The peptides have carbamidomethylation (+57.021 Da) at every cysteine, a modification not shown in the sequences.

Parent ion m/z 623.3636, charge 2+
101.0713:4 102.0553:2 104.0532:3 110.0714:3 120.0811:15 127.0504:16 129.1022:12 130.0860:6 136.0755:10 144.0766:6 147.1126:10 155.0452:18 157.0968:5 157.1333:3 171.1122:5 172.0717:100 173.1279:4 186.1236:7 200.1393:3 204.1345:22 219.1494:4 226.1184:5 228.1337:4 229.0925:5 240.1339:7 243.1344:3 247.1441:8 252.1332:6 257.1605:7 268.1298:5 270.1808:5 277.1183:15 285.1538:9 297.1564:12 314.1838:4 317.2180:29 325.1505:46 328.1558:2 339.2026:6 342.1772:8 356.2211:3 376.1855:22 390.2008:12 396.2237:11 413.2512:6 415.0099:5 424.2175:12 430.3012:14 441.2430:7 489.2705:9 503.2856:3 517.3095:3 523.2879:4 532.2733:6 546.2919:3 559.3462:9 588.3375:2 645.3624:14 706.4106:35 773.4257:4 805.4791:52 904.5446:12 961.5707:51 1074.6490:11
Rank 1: GNLGVVFEILGK
Posterior probability: 0.99
PTMs: none | Monoisotopic mass: 1244.7129 Da | Bond coverage: 10 of 11 | Protein match: Complex I assembly factor ACAD9, mitochondrial (acad9, Q1ED16) | Position in protein: 468-479 | Organism: Danio rerio | Stretches of unproven order: G1-N2
Assignments:
imm. E	102.06
imm. F	120.08
y1-H2O	129.10
y1-NH3	130.09
a2	144.08
y1	147.11
b2-NH3	155.05
internal GV	157.10
internal LG	171.11
b2	172.07
y2-H2O	186.12
internal NL-CO	200.14
y2	204.13
internal VF-CO	219.15
internal NL	228.13
internal EI	243.13
internal VF	247.14
a3	257.16
b3-NH3	268.13
internal LGV	270.18
internal FE	277.12
b3	285.15
a4	314.18
y3	317.22
b4-NH3	325.15
b4	342.18
internal VFE	376.19
internal FEI	390.20
a5	413.25
b5-NH3	424.22
y4	430.30
b5	441.24
internal VFEI	489.27
internal FEIL	503.29
b6-NH3	523.29
y5	559.35
y6	706.41
y7	805.48
y8	904.54
y9	961.57
y10	1074.65

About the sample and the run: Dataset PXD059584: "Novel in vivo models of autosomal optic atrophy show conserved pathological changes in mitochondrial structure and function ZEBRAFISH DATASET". The sample was obtained from Danio rerio. Experimental condition: material: larval heads. The sample was digested using trypsin. Mass spectrometer: Q Exactive. Multiply charged fragments may be listed at their singly charged m/z, since the data were charge-deconvoluted.